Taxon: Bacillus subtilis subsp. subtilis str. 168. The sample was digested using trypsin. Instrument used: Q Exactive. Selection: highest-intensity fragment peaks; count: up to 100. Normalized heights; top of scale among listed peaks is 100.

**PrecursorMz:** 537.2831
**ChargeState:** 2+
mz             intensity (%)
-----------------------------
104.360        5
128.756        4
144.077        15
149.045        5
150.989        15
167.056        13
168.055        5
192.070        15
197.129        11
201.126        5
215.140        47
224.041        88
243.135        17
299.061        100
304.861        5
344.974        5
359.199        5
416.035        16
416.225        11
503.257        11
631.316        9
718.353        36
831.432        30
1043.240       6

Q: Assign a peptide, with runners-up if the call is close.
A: EILSQSGSPR
Estimated probability: 99%

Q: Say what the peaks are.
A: 215.140 (a(2)) | 243.135 (b(2)) | 359.199 (y(3)) | 416.225 (y(4)) | 503.257 (y(5)) | 631.316 (y(6)) | 718.353 (y(7)) | 831.432 (y(8))

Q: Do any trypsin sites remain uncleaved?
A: It has none.

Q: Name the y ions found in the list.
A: y3, y4, y5, y6, y7 and y8.

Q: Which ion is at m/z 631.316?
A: The annotation at m/z 631.316 is y(6), which stands for the last 6 residues (QSGSPR), charge 1+.

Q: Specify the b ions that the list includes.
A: b2.